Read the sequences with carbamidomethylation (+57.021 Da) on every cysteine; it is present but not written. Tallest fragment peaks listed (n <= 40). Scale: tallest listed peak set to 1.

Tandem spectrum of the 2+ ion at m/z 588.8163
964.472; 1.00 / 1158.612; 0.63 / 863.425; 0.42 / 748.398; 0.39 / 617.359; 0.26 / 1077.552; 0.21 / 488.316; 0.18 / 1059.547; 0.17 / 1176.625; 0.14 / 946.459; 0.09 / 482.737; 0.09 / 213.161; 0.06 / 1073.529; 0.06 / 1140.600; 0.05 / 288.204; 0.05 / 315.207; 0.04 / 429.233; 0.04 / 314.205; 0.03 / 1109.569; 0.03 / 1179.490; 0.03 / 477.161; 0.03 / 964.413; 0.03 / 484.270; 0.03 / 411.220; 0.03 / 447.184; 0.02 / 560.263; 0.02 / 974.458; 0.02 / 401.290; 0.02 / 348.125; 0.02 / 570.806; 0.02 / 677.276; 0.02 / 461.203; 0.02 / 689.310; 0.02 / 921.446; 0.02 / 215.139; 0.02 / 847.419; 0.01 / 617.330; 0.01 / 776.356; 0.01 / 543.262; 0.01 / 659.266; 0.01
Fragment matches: 288.204 y2, 401.290 y3, 488.316 y4, 617.359 y5, 748.398 y6, 863.425 y7, 964.472 y8, 482.737 y8 2+, 1077.552 y9, 213.161 b2, 314.205 b3, 429.233 b4, 560.263 b5, 689.310 b6, 776.356 b7, 946.459 y8-H2O, 1059.547 y9-H2O, 411.220 b4-H2O, 1176.625 precursor, 215.139 int. LT, 461.203 int. LTDM, 477.161 int. TDME
Potential peptides:
#1 VLTDMESLIR - near certain, 99%
Modified residues: none; Molecular formula: C50H89N13O17S; Calculated mass: 1175.6220 Da; Mass error: -3.4 ppm; Intensity explained: 76%; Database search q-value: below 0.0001; Protein match: NADH-quinone oxidoreductase subunit D (nuoD, B2ULZ0); Position in protein: 322-331; Precursor neutral mass: 1175.618 Da; Order not shown by the fragments: I9-R10

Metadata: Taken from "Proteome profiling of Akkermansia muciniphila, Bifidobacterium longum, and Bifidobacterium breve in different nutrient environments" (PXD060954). The biological material was derived from Akkermansia muciniphila ATCC BAA-835. Recorded for this sample: strain: ATCC BAA-835; treatment: monoculture; medium: BHI base medium; material: cell pellet; time: 24 h. The peptides come from proteins digested with trypsin. The instrument was timsTOF Pro.